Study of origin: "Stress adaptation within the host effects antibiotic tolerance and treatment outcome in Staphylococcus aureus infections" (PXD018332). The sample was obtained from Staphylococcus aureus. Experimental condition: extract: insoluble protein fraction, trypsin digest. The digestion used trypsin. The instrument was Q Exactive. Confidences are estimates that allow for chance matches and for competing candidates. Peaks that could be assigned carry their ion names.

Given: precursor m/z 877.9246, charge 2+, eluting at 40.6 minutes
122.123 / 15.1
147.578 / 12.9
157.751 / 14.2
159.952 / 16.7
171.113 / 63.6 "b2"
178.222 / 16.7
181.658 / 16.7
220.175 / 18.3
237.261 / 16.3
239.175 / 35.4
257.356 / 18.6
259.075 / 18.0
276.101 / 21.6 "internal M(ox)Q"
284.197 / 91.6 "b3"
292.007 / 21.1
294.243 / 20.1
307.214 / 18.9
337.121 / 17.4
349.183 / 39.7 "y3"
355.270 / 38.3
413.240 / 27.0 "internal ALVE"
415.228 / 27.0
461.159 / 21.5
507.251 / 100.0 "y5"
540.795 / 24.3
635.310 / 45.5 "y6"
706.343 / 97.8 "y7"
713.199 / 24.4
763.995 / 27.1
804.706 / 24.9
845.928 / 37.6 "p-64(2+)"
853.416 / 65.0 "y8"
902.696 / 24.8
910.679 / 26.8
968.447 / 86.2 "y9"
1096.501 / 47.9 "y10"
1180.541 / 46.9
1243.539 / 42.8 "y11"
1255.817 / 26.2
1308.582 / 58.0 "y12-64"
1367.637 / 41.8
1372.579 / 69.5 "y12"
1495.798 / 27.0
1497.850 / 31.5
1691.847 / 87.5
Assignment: VALVEM(ox)QDFAQGTSSR
Probability correct: 99%
Lower-ranked matches: -
Modified residues: oxidation on M6 | Formula: C73H119N21O27S | Cleavages seen: 11 of 15 | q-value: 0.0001 | Organism: Staphylococcus aureus | Order not fixed by the main ion series: V1-A2, G12-T13, S14-R16